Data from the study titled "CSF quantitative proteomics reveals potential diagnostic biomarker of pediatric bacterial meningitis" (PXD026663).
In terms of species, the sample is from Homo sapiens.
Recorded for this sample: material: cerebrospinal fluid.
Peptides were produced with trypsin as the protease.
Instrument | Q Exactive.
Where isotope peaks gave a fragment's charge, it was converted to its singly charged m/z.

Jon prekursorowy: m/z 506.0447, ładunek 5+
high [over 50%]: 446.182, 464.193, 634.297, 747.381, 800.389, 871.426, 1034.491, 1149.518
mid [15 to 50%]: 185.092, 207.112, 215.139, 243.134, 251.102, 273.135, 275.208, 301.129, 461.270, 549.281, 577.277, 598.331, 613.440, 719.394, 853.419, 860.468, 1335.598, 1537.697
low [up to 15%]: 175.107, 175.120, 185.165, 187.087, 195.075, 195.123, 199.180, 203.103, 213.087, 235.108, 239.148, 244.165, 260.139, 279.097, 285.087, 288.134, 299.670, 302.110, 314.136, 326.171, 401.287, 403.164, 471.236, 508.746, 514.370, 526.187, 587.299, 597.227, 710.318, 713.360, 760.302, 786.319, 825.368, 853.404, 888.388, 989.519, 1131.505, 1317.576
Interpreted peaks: 275.208 -> y2, 461.270 -> y4, 598.331 -> y5, 299.670 -> y5++, 713.360 -> y6, 800.389 -> y7, 871.426 -> y8, 1034.491 -> y9, 1149.518 -> y10, 1335.598 -> y11, 1537.697 -> y13, 301.129 -> b2, 464.193 -> b3, 577.277 -> b4, 634.297 -> b5, 747.381 -> b6, 860.468 -> b7, 989.519 -> b8, 853.419 -> y8-H2O, 508.746 -> y9-H2O++, 1131.505 -> y10-H2O, 1317.576 -> y11-H2O, 710.318 -> y12-NH3++, 446.182 -> b3-H2O, 587.299 -> b10-H2O++, 273.135 -> a2, 549.281 -> a4, 175.107 -> int(TT-CO), 185.092 -> int(TT-H2O), 203.103 -> int(TT), 207.112 -> int(YA-CO), 215.139 -> int(IE-CO), 235.108 -> int(YA), 243.134 -> int(IE), 251.102 -> int(DY-CO), 260.139 -> int(TW-CO), 279.097 -> int(DY), 288.134 -> int(TW), 403.164 -> int(TWD)
Call: HYYIGIIETTWDYASDHGEKK
Confidence: secure, 99%
PTMs: none
Theoretical neutral mass: 2525.1863 Da
Precursor mass error: +0.3 ppm
Backbone bonds with an ion: 16 of 20
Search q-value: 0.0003
Protein match: Ceruloplasmin (CP, P00450)
Location: 23-43
Taxon: Homo sapiens
Neutral mass: 2525.187 Da
Residues the ladder does not order: H1-Y2, G18-E19